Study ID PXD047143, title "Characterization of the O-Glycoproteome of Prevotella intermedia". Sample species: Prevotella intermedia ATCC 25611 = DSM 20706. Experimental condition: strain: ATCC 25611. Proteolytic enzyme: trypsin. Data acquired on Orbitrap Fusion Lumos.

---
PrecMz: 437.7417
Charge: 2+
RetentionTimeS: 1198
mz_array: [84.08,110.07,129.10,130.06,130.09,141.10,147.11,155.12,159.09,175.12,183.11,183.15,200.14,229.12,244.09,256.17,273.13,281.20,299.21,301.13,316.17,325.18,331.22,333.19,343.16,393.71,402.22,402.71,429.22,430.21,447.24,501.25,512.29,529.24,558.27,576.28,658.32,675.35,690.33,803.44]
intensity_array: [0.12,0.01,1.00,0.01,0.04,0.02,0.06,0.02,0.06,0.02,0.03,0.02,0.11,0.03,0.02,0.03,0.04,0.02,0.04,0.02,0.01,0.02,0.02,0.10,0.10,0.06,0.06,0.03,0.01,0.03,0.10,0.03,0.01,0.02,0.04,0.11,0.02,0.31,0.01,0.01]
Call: AKVENWK
Conf.: 99%
Molecular formula: C40H63N11O11 | Share of listed intensity explained: 91% | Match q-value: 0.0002 | From protein: Phosphoenolpyruvate carboxykinase (ATP) (pckA, A0A2D3L7E1) | Protein's organism: Prevotella intermedia | Observed mass: 873.469 Da | Order not shown by the fragments: none
Fragment annotation: 147.11 -> y1+ | 333.19 -> y2+ | 447.24 -> y3+ | 576.28 -> y4+ | 675.35 -> y5+ | 803.44 -> y6+ | 402.22 -> y6++ | 200.14 -> b2+ | 299.21 -> b3+ | 129.10 -> y1-H2O+ | 130.09 -> y1-NH3+ | 316.17 -> y2-NH3+ | 430.21 -> y3-NH3+ | 558.27 -> y4-H2O+ | 658.32 -> y5-NH3+ | 393.71 -> y6-NH3++ | 183.11 -> b2-NH3+ | 281.20 -> b3-H2O+ | 429.22 -> precursor-NH3++ | 229.12 -> int(VE) | 244.09 -> int(EN) | 273.13 -> int(NW-CO) | 301.13 -> int(NW) | 343.16 -> int(VEN) | 529.24 -> int(VENW) | 84.08 -> imm K-NH3 | 159.09 -> imm W